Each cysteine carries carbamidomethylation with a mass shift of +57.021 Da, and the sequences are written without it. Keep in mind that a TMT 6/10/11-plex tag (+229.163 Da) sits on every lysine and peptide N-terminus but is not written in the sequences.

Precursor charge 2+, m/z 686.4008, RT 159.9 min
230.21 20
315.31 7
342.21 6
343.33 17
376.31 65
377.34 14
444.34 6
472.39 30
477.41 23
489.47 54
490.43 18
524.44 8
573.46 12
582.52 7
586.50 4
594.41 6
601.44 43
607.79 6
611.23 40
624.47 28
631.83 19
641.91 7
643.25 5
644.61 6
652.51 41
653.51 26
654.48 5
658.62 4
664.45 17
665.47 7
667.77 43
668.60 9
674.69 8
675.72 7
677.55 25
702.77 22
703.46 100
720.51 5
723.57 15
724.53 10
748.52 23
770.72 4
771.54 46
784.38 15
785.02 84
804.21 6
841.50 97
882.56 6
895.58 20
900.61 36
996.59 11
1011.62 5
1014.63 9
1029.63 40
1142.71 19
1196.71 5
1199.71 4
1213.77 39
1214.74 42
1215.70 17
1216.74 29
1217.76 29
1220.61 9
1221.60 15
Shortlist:
1) IEEFFTK - likely
2) LEEFFTK - unlikely
These differ only by I and L, which have the same mass.
Fragment assignments for the first candidate:
  315.31 a1
  343.33 b1
  376.31 y1
  377.34 y1 iso1
  444.34 a2
  472.39 b2
  477.41 y2
  573.46 a3
  601.44 b3
  624.47 y3
  677.55 parent-H2O++
  720.51 a4
  748.52 b4
  771.54 y4
  882.56 y5-H2O
  895.58 b5
  900.61 y5
  996.59 b6
  1011.62 y6-H2O
  1029.63 y6

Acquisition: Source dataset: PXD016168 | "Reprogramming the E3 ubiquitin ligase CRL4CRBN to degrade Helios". Biological source: Homo sapiens. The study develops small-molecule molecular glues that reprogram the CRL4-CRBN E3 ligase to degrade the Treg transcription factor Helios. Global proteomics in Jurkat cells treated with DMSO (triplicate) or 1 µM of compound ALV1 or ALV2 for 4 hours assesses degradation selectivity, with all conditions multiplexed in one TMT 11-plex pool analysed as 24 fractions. Recorded for this sample: run type: fraction series; strain: Jurkat; material: cells; health: T-cell acute lymphoblastic leukemia cell line; time: 4 hours; tmt channels: vehicle (DMSO) x3, ALV1 1 µM, ALV2 1 µM; fraction: 14. The peptides result from digestion with trypsin. Acquired on Orbitrap Fusion Lumos with CID. Fragments were measured at unit resolution, so match them within 0.5 m/z.